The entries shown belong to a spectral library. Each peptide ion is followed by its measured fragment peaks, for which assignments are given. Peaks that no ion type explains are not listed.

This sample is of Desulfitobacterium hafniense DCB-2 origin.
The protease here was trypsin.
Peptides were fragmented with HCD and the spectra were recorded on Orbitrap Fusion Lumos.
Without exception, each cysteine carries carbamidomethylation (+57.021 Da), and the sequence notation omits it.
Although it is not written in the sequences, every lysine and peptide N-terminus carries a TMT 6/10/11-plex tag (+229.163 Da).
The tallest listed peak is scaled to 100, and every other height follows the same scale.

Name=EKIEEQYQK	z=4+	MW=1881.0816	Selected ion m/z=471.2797
- (136.076, 100) imm(Y)
- (376.277, 96) y(1)
- (479.804, 83) b(4)++
- (544.325, 74) b(5)++
- (504.336, 60) y(2)
- (487.309, 54) y(2)-NH3
- (415.283, 45) b(3)++
- (608.355, 45) b(6)++
- (230.171, 42) intact tag
- (358.740, 37) b(2)++
- (667.399, 18) y(3)
- (101.071, 14) imm(Q)
- (102.055, 8) imm(E)
- (359.214, 7) b(1)
- (244.158, 7) y(2)-NH3++
- (1087.640, 6) b(5)
- (486.325, 5) y(2)-H2O
- (599.349, 5) b(6)-H2O++
Probability correct: 99%

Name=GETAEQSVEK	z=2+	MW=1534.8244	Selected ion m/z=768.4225
- (230.171, 100) intact tag
- (717.364, 45) b(5)
- (932.454, 41) b(7)
- (845.422, 39) b(6)
- (376.277, 39) y(1)
- (416.236, 37) b(2)
- (588.321, 30) b(4)
- (1160.566, 30) b(9)
- (517.284, 27) b(3)
- (505.320, 26) y(2)
- (691.421, 23) y(4)
- (1031.523, 20) b(8)
- (388.241, 20) a(2)
- (689.369, 20) a(5)
- (819.480, 19) y(5)
- (1120.607, 19) y(8)
- (948.523, 17) y(6)
- (287.192, 17) b(1)
- (1019.558, 15) y(7)
- (604.389, 13) y(3)
- (560.327, 13) a(4)
- (489.289, 12) a(3)
- (759.417, 10) parent-H2O++
- (817.428, 10) a(6)
- (1013.510, 9) b(8)-H2O
- (1003.525, 8) a(8)
- (904.461, 8) a(7)
- (914.444, 6) b(7)-H2O
- (802.455, 6) y(5)-NH3
- (801.471, 5) y(5)-H2O
- (259.197, 5) a(1)
- (487.310, 4) y(2)-H2O
- (1132.567, 4) a(9)
- (499.270, 4) b(3)-H2O
- (258.109, 4) int EQ
- (930.516, 3) y(6)-H2O
Probability correct: 99%

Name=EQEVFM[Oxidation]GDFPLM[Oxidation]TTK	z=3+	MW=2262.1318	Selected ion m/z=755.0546
- (715.386, 100) b(4)
- (616.317, 93) b(3)
- (578.375, 65) y(3)
- (862.456, 60) b(5)
- (661.412, 58) y(4)-CH4SO
- (120.081, 49) imm(F)
- (1117.542, 46) b(8)-CH4SO
- (477.326, 45) y(2)
- (871.550, 41) y(6)-CH4SO
- (183.150, 36) int PL-CO
- (376.278, 34) y(1)
- (1181.540, 27) b(8)
- (774.497, 24) y(5)-CH4SO
- (725.411, 23) y(4)
- (230.171, 22) intact tag
- (687.391, 22) a(4)
- (834.460, 20) a(5)
- (588.323, 20) a(3)
- (487.274, 20) b(2)
- (211.145, 19) int PL
- (359.215, 15) b(1)
- (205.065, 14) int M[Oxidation]G
- (320.093, 14) int M[Oxidation]GD
- (467.162, 12) int FM[Oxidation]GD
- (935.548, 12) y(6)
- (358.181, 11) int PLM[Oxidation]
- (468.278, 8) y(6)++
- (945.493, 8) b(6)-CH4SO
- (838.495, 8) y(5)
- (560.364, 8) y(3)-H2O
- (295.113, 7) int FM[Oxidation]
- (1328.609, 7) b(9)
- (1009.491, 6) b(6)
- (1264.610, 6) b(9)-CH4SO
- (459.277, 5) a(2)
- (707.400, 5) y(4)-H2O
- (354.204, 5) y(4)-H2O++
- (1300.614, 5) a(9)
- (436.279, 4) y(6)-CH4SO++
- (697.376, 4) b(4)-H2O
- (844.445, 4) b(5)-H2O
- (331.220, 4) a(1)
- (459.316, 3) y(2)-H2O
- (245.130, 3) int FP
- (1018.619, 3) y(7)-CH4SO
- (1002.516, 3) b(7)-CH4SO
- (249.092, 3) int M[Oxidation]T
- (217.135, 3) int FP-CO
- (505.250, 3) int FPLM[Oxidation]
Probability correct: 99%

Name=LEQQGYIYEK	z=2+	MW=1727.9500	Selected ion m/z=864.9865
- (230.171, 100) intact tag
- (472.299, 35) b(2)
- (376.277, 29) y(1)
- (949.506, 28) b(6) isotope
- (343.256, 26) b(1)
- (948.503, 25) b(6)
- (668.385, 24) y(3)
- (785.439, 23) b(5)
- (315.261, 22) a(1)
- (921.511, 21) a(6) isotope
- (600.358, 20) b(3)
- (920.508, 20) a(6)
- (505.321, 15) y(2)
- (728.417, 15) b(4)
- (781.469, 11) y(4)
- (444.304, 11) a(2)
- (1061.588, 10) b(7)
- (1001.555, 10) y(6)
- (572.363, 9) a(3)
- (700.422, 8) a(4)
- (136.076, 7) imm(Y)
- (1034.595, 5) a(7) isotope
- (349.152, 4) int QGY
- (1033.592, 4) a(7)
- (1224.650, 3) b(8)
- (944.532, 3) y(5)
- (1129.614, 3) y(7)
- (1113.591, 3) y(7)-NH3 isotope
- (932.479, 3) b(6)-NH3 isotope
- (931.479, 3) b(6)-NH3
- (1112.594, 2) y(7)-NH3
Probability correct: 99%

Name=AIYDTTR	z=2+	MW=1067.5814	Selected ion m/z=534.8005
- (230.171, 100) intact tag
- (377.216, 92) y(3)
- (692.385, 91) b(4)
- (175.120, 89) y(1)
- (301.209, 45) b(1)
- (414.293, 44) b(2)
- (136.076, 34) imm(Y)
- (577.357, 24) b(3)
- (768.392, 22) y(6)
- (273.213, 21) a(1)
- (158.093, 20) y(1)-NH3
- (259.141, 17) y(2)-NH3
- (793.436, 12) b(5)
- (655.305, 9) y(5)
- (360.190, 8) y(3)-NH3
- (203.103, 8) int TT
- (276.168, 7) y(2)
- (258.157, 7) y(2)-H2O
- (112.087, 6) imm(R-NH3)
Probability correct: 99%